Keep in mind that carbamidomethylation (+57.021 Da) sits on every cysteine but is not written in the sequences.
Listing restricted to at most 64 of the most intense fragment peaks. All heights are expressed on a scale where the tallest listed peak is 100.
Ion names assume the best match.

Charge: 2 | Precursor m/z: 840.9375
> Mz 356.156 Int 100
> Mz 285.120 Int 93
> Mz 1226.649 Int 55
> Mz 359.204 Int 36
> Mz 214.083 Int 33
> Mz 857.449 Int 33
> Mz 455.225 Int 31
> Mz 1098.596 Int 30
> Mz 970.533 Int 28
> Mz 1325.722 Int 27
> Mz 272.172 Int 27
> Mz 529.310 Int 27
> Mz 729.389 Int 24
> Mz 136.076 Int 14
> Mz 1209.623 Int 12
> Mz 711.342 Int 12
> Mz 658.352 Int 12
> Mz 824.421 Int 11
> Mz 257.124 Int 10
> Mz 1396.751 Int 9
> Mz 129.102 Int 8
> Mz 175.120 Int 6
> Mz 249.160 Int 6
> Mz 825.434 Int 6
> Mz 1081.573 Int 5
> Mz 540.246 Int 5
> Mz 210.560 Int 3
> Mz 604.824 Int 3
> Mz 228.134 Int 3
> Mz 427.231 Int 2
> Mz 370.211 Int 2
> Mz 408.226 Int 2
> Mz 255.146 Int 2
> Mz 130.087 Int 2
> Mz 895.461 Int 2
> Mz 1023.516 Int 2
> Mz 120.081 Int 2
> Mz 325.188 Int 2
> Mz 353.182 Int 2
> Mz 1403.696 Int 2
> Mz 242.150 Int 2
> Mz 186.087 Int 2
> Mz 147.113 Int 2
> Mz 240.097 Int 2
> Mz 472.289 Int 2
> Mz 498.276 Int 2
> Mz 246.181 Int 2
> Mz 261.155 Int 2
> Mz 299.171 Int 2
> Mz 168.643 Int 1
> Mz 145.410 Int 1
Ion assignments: 175.120: y1, 186.087: a2, 214.083: b2, 228.134: internal VQ, 242.150: internal QL, 255.146: y2-NH3, 257.124: a3, 272.172: y2, 285.120: b3, 299.171: internal AVQ, 356.156: b4, 359.204: y3, 370.211: internal QQL, 427.231: a5, 455.225: b5, 472.289: y4, 529.310: y5, 604.824: y11-H2O²⁺, 658.352: y6, 711.342: b7, 729.389: y7, 824.421: b8, 857.449: y8, 970.533: y9, 1023.516: b10, 1081.573: y10-NH3, 1098.596: y10, 1209.623: y11-NH3, 1226.649: y11, 1325.722: y12, 1396.751: y13
Leading candidate: [Formyl]-GQAAVQQLQAEGLSPR, probability 0.90
Mods: formylation on the N-terminus; Formula: C70H117N23O25; Monoisotopic mass: 1679.8591 Da; Error: +0.8 ppm; Matched intensity: 91%; Bond coverage: 14 of 15; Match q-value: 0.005; Neutral mass: 1679.860 Da; Order taken from the database: G1-Q2

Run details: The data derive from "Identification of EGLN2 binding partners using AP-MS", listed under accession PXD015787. The sample analysed here came from Homo sapiens. The sample: material: cell lysate GST pull-down; extract: GST affinity purification, tryptic peptides. Digestion protease: trypsin. Fragmentation was carried out by HCD, with Q Exactive as the instrument.